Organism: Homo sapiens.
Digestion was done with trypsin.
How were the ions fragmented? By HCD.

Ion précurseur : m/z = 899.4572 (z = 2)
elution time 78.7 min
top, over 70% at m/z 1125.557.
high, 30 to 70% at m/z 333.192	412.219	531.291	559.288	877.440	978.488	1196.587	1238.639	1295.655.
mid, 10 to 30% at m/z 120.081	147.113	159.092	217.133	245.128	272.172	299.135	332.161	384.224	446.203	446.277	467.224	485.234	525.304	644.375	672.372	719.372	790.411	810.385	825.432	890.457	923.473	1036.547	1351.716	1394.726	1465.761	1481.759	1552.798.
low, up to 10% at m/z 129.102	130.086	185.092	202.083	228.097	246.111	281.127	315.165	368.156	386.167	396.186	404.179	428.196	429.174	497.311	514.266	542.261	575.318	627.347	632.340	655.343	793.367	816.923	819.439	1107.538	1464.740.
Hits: {"FPSNLLFTSASGELWK picked at isotope +1": "high"}
Calculated monoisotopic mass: 1795.9145 Da; Backbone bonds with an ion: 15 of 15; Organism: Homo sapiens; Precursor neutral mass: 1796.900 Da (M+1 peak); Residues whose order the peaks leave open: none
Peak assignments: 120.081 -> imm. F; 129.102 -> y1-H2O; 130.086 -> y1-NH3; 147.113 -> y1; 159.092 -> imm. W; 185.092 -> int PS; 202.083 -> int SN; 217.133 -> a2; 228.097 -> int SAS-H2O; 245.128 -> b2; 246.111 -> int SAS; 299.135 -> int PSN; 315.165 -> int SNL; 332.161 -> b3; 333.192 -> y2; 412.219 -> int PSNL; 428.196 -> b4-H2O; 429.174 -> b4-NH3; 446.203 -> b4; 446.277 -> y3; 525.304 -> int PSNLL; 531.291 -> a5; 542.261 -> b5-NH3; 559.288 -> b5; 575.318 -> y4; 632.340 -> y5; 644.375 -> a6; 655.343 -> b6-NH3; 672.372 -> b6; 719.372 -> y6; 790.411 -> y7; 816.923 -> y15-NH3++; 819.439 -> b7; 825.432 -> y15++; 877.440 -> y8; 890.457 -> precursor-NH3++; 978.488 -> y9; 1107.538 -> y10-H2O; 1125.557 -> y10; 1238.639 -> y11; 1351.716 -> y12; 1464.740 -> b14; 1465.761 -> y13; 1552.798 -> y14